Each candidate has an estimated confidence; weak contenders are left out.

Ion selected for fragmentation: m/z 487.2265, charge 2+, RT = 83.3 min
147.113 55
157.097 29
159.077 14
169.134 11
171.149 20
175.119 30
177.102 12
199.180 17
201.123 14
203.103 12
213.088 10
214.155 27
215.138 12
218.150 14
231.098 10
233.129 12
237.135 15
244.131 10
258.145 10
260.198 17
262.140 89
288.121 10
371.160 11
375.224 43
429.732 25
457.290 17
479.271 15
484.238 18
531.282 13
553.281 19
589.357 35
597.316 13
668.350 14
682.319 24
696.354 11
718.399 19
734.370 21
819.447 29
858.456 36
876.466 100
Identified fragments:
y1: 147.11
y2: 218.15
y5: 553.28
y6: 682.32
y2-NH3: 201.12
Rank 1: SGFEGMFAK, fairly high
Mods: none
Matched intensity: 14%
Backbone bonds with an ion: 4 of 8
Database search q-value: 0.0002
Species: Rattus norvegicus
Stretches of unproven order: S1-F3, G5-F7

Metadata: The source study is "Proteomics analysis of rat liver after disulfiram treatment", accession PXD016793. Sample from Rattus norvegicus. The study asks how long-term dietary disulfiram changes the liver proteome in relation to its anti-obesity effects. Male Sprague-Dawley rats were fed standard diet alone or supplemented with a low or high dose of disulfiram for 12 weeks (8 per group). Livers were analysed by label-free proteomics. Sample details: strain: Sprague-Dawley; material: liver; treatment: none (standard diet alone); dose: 0 mg/kg body weight; medium: standard diet; time: 12 weeks. Peptides were generated by digestion with trypsin. Mass spectrometer: Q Exactive. Fragmentation method: HCD.